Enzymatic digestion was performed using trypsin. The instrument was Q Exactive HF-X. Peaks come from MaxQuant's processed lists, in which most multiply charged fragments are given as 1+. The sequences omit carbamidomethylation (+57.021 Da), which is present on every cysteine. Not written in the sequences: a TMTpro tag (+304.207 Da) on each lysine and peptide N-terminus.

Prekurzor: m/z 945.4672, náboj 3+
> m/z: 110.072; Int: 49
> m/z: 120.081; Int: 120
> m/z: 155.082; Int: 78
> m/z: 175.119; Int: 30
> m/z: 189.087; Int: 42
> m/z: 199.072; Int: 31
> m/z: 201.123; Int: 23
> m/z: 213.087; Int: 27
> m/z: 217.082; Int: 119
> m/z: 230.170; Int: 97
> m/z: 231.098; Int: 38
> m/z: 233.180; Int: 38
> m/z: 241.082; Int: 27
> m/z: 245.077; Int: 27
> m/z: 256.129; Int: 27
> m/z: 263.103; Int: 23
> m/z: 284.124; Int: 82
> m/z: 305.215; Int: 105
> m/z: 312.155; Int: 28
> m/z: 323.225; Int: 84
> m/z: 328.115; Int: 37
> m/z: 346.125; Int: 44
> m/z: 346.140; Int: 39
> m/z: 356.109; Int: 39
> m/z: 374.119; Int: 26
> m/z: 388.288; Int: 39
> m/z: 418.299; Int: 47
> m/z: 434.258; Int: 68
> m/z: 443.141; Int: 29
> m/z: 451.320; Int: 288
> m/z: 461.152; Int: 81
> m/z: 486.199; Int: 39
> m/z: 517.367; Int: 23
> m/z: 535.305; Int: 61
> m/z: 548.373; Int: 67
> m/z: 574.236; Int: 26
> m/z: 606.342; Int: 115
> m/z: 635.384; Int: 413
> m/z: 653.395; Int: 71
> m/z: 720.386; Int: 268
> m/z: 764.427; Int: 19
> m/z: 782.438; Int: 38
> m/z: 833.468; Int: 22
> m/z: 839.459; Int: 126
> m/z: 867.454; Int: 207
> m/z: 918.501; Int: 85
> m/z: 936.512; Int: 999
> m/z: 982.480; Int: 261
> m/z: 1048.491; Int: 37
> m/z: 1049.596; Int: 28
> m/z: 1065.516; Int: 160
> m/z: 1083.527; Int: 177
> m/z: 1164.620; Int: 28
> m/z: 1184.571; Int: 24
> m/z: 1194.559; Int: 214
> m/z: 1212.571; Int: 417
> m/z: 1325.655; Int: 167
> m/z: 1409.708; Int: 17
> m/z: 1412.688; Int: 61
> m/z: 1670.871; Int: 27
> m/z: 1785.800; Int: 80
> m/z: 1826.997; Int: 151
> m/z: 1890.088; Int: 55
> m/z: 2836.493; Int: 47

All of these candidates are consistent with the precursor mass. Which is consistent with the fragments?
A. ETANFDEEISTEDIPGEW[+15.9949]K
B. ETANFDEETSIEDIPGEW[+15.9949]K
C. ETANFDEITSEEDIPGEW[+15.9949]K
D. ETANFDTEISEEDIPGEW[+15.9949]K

The answer is D, ETANFDTEISEEDIPGEW[+15.9949]K. Matches (b and y ions) = 14 for A, 14 for B, 16 for C and 18 for D.

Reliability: 0.90
Peak annotations:
  120.081 F immonium
  155.082 int. PG
  189.087 int. DT-CO
  199.072 int. DT-H2O
  201.123 int. IS
  213.087 int. TE-H2O
  217.082 int. DT
  231.098 int. TE
  245.077 int. ED
  263.103 int. FD
  284.124 int. PGE
  305.215 whole tag
  328.115 int. DTE-H2O
  346.125 int. DTE
  356.109 int. EED-H2O
  374.119 int. EED
  434.258 b1
  451.320 y1
  461.152 int. SEED
  486.199 int. PGEW[+15.9949]
  535.305 b2
  606.342 b3
  635.384 y2-H2O
  653.395 y2
  720.386 b4
  764.427 y3-H2O
  782.438 y3
  839.459 y4
  867.454 b5
  918.501 y5-H2O
  936.512 y5
  982.480 b6
  1049.596 y6
  1065.516 b7-H2O
  1083.527 b7
  1164.620 y7
  1184.571 a8
  1194.559 b8-H2O
  1212.571 b8
  1325.655 b9
  1412.688 b10
  1785.800 b13